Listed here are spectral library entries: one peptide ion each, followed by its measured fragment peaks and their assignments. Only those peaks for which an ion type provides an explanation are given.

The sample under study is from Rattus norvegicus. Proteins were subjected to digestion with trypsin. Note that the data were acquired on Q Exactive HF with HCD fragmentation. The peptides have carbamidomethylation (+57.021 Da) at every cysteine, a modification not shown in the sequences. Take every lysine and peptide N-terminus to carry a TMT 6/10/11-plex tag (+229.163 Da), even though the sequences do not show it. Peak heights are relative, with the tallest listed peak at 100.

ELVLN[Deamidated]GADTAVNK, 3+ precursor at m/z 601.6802
mass: 230.170; rel: 49; assignment: tag ion
mass: 359.118; rel: 14; assignment: internal-N[Deamidated]GAD
mass: 376.277; rel: 55; assignment: y1
mass: 472.302; rel: 18; assignment: b2
mass: 473.291; rel: 11; assignment: y2-NH3
mass: 490.320; rel: 100; assignment: y2
mass: 571.366; rel: 75; assignment: b3
mass: 589.389; rel: 60; assignment: y3
mass: 660.428; rel: 20; assignment: y4
mass: 684.452; rel: 56; assignment: b4
mass: 799.475; rel: 17; assignment: b5
mass: 856.500; rel: 28; assignment: b6
mass: 927.532; rel: 17; assignment: b7
mass: 1042.564; rel: 16; assignment: b8
Reliability: 99%